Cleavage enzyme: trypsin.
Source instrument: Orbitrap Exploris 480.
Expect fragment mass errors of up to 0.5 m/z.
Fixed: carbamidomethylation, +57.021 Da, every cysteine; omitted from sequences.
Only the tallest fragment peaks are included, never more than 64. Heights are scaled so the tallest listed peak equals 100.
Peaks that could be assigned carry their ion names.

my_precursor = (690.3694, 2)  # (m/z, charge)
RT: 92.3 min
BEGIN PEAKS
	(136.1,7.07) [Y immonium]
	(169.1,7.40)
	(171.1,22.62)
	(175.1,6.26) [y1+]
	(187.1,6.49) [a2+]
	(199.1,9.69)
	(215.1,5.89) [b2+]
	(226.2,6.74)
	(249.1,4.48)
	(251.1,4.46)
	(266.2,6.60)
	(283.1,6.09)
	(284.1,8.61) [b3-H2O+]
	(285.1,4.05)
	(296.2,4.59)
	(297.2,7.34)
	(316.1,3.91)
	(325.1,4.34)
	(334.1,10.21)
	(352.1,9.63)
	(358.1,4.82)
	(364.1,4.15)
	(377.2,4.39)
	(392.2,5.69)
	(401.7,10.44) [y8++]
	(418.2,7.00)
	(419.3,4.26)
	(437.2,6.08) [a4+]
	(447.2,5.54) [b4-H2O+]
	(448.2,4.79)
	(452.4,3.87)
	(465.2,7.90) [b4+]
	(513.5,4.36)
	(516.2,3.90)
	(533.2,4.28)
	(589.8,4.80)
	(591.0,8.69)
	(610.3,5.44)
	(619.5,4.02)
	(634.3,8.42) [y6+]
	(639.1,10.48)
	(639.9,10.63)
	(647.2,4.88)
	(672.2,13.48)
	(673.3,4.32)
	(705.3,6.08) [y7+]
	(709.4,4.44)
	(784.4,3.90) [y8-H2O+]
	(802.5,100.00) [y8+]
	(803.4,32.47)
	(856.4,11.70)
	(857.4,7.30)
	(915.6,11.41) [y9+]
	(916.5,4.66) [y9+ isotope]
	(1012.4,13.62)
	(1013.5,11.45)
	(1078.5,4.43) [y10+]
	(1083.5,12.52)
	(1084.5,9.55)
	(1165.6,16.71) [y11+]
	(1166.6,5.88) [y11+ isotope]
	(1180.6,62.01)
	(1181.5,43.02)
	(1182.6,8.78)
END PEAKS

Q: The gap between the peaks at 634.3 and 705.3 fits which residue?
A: Gap 71.0: alanine (A), residue mass 71.0.

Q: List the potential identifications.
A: ITSYLPAGGPFTR - very high

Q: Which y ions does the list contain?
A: y1, y6, y7, y8, y9, y10 and y11.